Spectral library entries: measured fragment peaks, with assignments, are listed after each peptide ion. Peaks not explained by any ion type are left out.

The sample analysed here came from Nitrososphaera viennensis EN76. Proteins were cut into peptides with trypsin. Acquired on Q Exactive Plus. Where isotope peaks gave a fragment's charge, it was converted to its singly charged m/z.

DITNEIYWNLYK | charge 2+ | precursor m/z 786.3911
129.10;12 [y1-H2O+] 130.09;3 [y1-NH3+] 136.08;7 [imm(Y)] 147.11;11 [y1+] 159.09;2 [imm(W)] 198.09;2 [int TN-H2O] 201.12;100 [a2+] 216.10;18 [int TN] 228.13;2 [int NL] 229.12;30 [b2+]
244.09;8 [int NE] 292.16;1 [y2-H2O+] 301.13;3 [int WN] 310.18;22 [y2+] 312.16;4 [b3-H2O+] 330.17;6 [b3+] 345.14;20 [int TNE] 350.15;3 [int YW] 357.18;3 [int NEI] 423.26;8 [y3+]
426.20;3 [b4-H2O+] 444.21;2 [b4+] 458.22;2 [int ITNE] 464.19;9 [int YWN] 537.30;13 [y4+] 556.22;2 [b5-NH3+] 573.25;13 [b5+] 577.28;7 [int IYWN] 723.39;22 [y5+] 886.45;40 [y6+]
999.52;25 [y7+] 1128.57;12 [y8+] 1242.62;5 [y9+] 1343.66;11 [y10+]
Confidence: firm, 99%

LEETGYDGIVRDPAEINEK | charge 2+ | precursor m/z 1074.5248
215.14;5 [a2+] 243.13;8 [b2+] 258.15;4 [y2-H2O+] 276.16;5 [y2+] 357.17;2 [int EIN] 372.18;4 [b3+] 373.17;8 [y3-NH3+] 390.20;17 [y3+] 503.29;9 [y4+] 800.41;25 [y7+]
915.45;1 [y8+] 1054.52;1 [y9-NH3+] 1065.53;3 [precursor-H2O++] 1066.02;2 [precursor-NH3++] 1340.72;13 [y12+] 1348.64;30 [b12+] 1455.74;5 [y13+] 1516.73;3 [b14+] 1617.77;3 [a15+] 1645.77;13 [b15+]
1758.85;13 [b16+] 1905.92;3 [y17+] 2148.05;100 [precursor+]
Confidence: firm, 99%